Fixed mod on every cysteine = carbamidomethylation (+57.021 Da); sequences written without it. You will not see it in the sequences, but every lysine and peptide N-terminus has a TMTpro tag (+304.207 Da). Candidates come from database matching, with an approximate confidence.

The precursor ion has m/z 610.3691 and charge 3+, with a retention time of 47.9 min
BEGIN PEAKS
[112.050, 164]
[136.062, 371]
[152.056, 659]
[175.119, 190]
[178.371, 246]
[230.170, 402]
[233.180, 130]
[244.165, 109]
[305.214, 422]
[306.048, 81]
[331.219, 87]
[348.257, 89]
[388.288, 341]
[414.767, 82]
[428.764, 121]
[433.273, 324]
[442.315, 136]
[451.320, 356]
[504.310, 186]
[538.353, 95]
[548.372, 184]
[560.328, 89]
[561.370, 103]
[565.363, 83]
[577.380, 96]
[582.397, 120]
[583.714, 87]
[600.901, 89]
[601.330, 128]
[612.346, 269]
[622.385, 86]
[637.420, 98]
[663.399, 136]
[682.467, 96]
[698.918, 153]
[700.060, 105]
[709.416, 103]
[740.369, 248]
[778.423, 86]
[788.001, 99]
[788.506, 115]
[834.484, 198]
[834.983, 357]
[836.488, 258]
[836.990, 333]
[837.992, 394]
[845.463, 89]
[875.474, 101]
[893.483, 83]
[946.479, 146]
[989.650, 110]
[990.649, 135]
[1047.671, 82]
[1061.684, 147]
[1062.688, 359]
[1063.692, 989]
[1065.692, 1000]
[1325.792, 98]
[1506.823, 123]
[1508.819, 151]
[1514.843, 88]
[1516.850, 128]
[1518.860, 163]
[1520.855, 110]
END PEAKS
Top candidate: QAPETDKK
Reliability: highly likely
Other contenders: nothing close
PTMs: only the fixed ones | Backbone bonds with an ion: 4 of 7 | Species: Mus musculus | Neutral mass: 1828.085 Da | Order not shown by the fragments: P3-D6
Peaks accounted for: 305.214 (intact tag) | 451.320 (y1) | 433.273 (b1) | 504.310 (b2) | 698.918 (y7²⁺) | 946.479 (b6) | 663.399 (y6²⁺) | 442.315 (y2²⁺) | 1325.792 (y6)

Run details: Taxon: Mus musculus. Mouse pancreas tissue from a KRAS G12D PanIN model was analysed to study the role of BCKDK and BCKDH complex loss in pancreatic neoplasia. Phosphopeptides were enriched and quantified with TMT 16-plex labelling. Proteins were cut into peptides with trypsin. Instrument used: Orbitrap Fusion Lumos. Fragmentation used: HCD.